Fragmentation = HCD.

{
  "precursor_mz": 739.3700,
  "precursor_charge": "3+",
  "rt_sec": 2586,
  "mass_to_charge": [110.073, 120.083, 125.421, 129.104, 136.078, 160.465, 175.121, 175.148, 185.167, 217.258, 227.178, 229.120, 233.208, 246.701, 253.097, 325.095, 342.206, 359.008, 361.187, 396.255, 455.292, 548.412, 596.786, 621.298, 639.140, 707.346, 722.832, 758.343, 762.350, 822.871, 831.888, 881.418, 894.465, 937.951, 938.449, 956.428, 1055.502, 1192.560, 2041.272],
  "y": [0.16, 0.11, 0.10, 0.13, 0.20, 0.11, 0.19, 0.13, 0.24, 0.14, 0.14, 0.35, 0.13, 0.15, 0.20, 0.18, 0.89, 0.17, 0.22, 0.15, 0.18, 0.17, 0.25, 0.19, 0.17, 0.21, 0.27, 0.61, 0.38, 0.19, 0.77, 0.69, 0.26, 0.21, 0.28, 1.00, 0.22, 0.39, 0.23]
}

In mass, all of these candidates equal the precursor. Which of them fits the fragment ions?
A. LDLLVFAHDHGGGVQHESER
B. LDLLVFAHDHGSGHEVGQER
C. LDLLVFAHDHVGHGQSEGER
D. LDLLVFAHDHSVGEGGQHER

Final answer: C, LDLLVFAHDHVGHGQSEGER.

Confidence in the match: 0.99
What each peak is: 175.121 y1 | 361.187 y3 | 762.350 y7 | 956.428 y9 | 1055.502 y10 | 1192.560 y11 | 596.786 y11++ | 722.832 y13++ | 758.343 y14++ | 831.888 y15++ | 881.418 y16++ | 937.951 y17++ | 229.120 b2 | 342.206 b3 | 455.292 b4 | 822.871 y15-H2O++ | 227.178 int(LL) | 253.097 int(HD) | 110.073 Imm-H | 120.083 Imm-F | 938.449 y17++ isotope